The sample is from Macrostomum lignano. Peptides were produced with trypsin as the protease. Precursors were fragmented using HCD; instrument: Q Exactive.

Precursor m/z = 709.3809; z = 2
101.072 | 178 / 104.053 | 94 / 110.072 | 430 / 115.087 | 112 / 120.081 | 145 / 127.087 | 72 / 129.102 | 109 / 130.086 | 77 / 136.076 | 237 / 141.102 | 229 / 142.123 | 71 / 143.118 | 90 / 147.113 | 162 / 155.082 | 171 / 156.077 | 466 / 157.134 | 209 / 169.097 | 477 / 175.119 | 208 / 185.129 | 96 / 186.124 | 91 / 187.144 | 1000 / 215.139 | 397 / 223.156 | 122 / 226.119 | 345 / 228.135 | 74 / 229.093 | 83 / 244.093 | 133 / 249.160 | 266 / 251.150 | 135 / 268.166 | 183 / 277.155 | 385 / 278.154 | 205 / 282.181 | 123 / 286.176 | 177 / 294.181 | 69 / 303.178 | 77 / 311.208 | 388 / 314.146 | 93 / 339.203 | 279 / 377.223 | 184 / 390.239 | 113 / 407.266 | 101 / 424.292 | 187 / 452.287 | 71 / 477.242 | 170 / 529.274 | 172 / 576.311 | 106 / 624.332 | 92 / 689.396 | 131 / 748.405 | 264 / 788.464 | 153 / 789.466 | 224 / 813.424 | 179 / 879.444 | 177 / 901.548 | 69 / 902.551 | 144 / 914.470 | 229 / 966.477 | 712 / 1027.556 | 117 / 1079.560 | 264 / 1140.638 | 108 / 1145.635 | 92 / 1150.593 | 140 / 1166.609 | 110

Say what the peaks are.
104.053 is immonium M, 129.102 is y1-H2O, 130.086 is y1-NH3, 143.118 is a2, 147.113 is y1, 226.119 is int(GPA), 268.166 is b3, 278.154 is y2, 282.181 is int(PAL), 311.208 is a4, 339.203 is b4, 377.223 is y3, 424.292 is a5, 452.287 is b5, 624.332 is y12++, 748.405 is y7, 879.444 is y8, 966.477 is y9, 1079.560 is y10, 1150.593 is y11

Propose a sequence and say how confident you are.
LGPALSMGNTVVMK - 99%
Likely co-fragmented peptide: ASINEIVLVGGSTR, charge 2, m/z 708.40; its peaks: 175.119 is y1, 477.242 is y5, 576.311 is y6, 689.396 is y7, 788.464 is y8, 901.548 is y9